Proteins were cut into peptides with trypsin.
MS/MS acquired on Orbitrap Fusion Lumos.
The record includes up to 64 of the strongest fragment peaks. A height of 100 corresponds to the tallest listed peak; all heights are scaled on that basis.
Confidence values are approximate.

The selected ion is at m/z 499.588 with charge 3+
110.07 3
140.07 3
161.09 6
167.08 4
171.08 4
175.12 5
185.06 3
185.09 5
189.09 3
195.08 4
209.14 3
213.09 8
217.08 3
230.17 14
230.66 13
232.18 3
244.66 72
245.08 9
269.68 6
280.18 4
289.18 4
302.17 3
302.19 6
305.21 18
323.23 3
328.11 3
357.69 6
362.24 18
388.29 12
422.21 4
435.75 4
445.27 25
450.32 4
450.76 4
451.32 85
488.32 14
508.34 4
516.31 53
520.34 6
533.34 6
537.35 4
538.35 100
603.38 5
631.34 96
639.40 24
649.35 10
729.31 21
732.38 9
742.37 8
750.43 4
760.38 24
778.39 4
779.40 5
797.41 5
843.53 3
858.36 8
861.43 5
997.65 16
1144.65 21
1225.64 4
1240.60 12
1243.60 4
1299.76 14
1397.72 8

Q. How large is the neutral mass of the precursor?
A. A neutral mass of 1495.742 Da follows from (m/z − 1.00728) × 3.

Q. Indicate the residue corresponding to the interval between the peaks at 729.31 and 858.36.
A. Here the gap is 129.05, a match for glutamate (E) with its residue mass of 129.04.

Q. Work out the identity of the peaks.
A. {"451.32": "y1", "538.35": "y2", "269.68": "y2 2+", "639.40": "y3", "362.24": "b1", "729.31": "b4", "858.36": "b5", "520.34": "y2-H2O", "750.43": "y4-H2O", "445.27": "b2-H3PO4", "516.31": "b3-H3PO4", "631.34": "b4-H3PO4", "760.38": "b5-H3PO4", "861.43": "b6-H3PO4", "161.09": "internal-TS-CO", "171.08": "internal-TS-H2O", "189.09": "internal-TS", "217.08": "internal-DE-CO", "245.08": "internal-DE", "305.21": "cleaved tag"}

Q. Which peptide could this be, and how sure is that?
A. [+304.2071]-GT[+79.9663]ADETSK[+304.2071]
Assignment confidence: 0.99

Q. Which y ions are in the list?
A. y1, y2 and y3.

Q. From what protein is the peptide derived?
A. AP-2 complex subunit mu (Ap2m1, P84091), residues 228 to 235.

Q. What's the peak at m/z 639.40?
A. The peak at m/z 639.40 is the ion y3, which here means the last 3 residues (TSK), charge 1+.

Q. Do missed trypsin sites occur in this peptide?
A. No.